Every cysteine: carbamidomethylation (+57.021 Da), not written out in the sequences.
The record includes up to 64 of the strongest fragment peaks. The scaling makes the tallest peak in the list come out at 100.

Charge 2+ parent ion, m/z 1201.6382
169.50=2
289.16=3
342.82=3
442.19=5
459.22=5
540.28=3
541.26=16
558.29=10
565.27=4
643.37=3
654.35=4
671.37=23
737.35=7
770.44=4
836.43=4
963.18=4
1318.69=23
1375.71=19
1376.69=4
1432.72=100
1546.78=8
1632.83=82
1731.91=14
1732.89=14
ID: VLSGSNLVSIGGPGTNIVTAEFNR
How sure: fairly confident
Formula: C104H172N30O35 | Calculated mass: 2401.2601 Da | Matched intensity: 87% | Backbone bonds with an ion: 10 of 23 | Protein: Uncharacterized protein (NVIE_008260, A0A060HEE9) | Residues: 193-216 | Protein's organism: Nitrososphaera viennensis
Assigned peaks:
m/z 289.16: y(2)
m/z 540.28: b(6)-H2O
m/z 541.26: b(6)-NH3
m/z 558.29: b(6)
m/z 565.27: y(4)
m/z 654.35: b(7)-NH3
m/z 671.37: b(7)
m/z 737.35: y(6)
m/z 770.44: b(8)
m/z 836.43: y(7)
m/z 1318.69: y(12)
m/z 1375.71: y(13)
m/z 1432.72: y(14)
m/z 1632.83: y(16)
m/z 1731.91: y(17)

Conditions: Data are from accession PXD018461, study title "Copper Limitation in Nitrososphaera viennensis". Biological source: Nitrososphaera viennensis EN76. Sample details: strain: EN76; material: cells; treatment: copper limitation (TETA chelator); time: 13 days; extract: TRIzol protein extract. Enzyme used for proteolysis: trypsin. The measurements were made on Q Exactive Plus. Fragment m/z values are singly charged equivalents where a charge could be assigned, and as recorded otherwise.